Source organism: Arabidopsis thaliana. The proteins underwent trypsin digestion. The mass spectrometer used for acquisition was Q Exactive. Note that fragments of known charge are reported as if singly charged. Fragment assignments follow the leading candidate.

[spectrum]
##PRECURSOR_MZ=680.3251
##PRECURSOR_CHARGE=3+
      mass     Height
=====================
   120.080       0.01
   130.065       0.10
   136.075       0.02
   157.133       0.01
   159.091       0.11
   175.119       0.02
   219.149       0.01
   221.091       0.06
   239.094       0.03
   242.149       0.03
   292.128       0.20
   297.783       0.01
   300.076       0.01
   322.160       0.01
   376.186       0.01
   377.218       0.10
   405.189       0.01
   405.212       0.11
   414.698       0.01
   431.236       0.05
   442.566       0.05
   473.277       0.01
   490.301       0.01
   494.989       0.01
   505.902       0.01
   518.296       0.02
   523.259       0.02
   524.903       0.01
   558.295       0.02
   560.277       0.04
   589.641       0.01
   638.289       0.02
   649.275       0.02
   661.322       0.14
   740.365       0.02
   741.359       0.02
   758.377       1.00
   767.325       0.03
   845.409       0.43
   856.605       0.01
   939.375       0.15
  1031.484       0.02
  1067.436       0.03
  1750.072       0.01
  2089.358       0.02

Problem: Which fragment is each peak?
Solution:
y(1) +R 175.119
y(4) +NAA 431.236
y(5) +E 560.277
y(6) +T 661.322
y(7) +P 758.377
y(8) +S 845.409
y(9) +W 1031.484
b(2) +YG 221.091
b(3) +A 292.128
b(4) +I 405.212
b(5) +I 518.296
y(6)-H2O 2+ 322.160
y(7)-H2O 740.365
y(8)-NH3 2+ 414.698
a(4) 377.218
a(5) 490.301
internal GAI 242.149
immonium F 120.080
immonium Y 136.075
immonium W 159.091

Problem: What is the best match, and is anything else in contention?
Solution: YGAIIGDFNGWSPTENAAR (0.99)

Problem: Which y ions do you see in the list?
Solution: y1, y4, y5, y6, y7, y8 and y9.

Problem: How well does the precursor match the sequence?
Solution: theoretical_mz=680.3254; error=-0.5 ppm.